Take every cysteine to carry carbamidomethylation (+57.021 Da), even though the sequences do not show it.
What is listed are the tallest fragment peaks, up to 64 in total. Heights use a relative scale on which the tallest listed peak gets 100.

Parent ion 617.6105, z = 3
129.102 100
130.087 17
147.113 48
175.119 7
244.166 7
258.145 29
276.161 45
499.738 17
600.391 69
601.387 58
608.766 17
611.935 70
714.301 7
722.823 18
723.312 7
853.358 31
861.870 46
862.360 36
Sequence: KSDRHATSDWMEMEK 90%
Molecular formula: C76H119N23O27S2
Theoretical neutral mass: 1849.8087 Da
Error: +0.5 ppm
Share of listed intensity explained: 68%
Bonds covered: 5 of 14
Interpreted peaks: 129.102: y1-18, 130.087: y1-17, 147.113: y1, 258.145: y2-18, 276.161: y2, 499.738: b9^2, 611.935: precursor-17^3, 714.301: b12-17^2, 722.823: b12^2, 853.358: y6, 861.870: y14^2

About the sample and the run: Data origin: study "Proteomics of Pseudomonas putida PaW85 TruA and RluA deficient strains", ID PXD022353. Sample from Pseudomonas putida KT2440. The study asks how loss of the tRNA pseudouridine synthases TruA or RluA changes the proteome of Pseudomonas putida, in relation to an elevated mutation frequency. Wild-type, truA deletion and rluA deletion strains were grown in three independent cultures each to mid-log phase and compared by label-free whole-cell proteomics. Protein digestion was performed with trypsin. Which instrument? LTQ Orbitrap XL.